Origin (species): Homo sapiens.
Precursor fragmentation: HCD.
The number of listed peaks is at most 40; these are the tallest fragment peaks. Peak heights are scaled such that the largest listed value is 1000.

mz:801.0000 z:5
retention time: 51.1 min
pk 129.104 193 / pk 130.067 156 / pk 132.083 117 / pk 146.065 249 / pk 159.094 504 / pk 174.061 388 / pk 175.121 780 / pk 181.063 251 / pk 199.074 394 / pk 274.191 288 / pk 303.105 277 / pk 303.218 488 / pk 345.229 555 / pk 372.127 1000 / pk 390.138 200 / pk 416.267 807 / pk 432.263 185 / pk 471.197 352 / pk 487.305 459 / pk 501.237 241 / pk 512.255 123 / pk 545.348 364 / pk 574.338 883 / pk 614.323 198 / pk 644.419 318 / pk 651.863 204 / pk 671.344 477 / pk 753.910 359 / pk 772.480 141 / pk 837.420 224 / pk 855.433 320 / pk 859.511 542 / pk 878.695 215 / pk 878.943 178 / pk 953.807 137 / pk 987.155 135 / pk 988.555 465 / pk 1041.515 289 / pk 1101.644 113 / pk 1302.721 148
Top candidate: VESIQDSPLPKKAEGDLGPSWVC(+57.02)GFSNLESQVLEKR as its M+1 isotope
Confidence: fair, 65%
Also possible: VESIQ(+0.98)DSPLPKKAEGDLGPSWVC(+57.02)GFSNLESQVLEKR, speculative, 20%
The 1 Da shift has two readings: isotope or deamidation.
Observed mass: 3999.964 Da (M+1 peak)
Annotated peaks (first sequence):
159.094,immonium W
175.121,y1
303.218,y2
432.263,y3
545.348,y4
644.419,y5
651.863,y11++
753.910,y13++
772.480,y6
859.511,y7
988.555,y8
1101.644,y9
1302.721,y11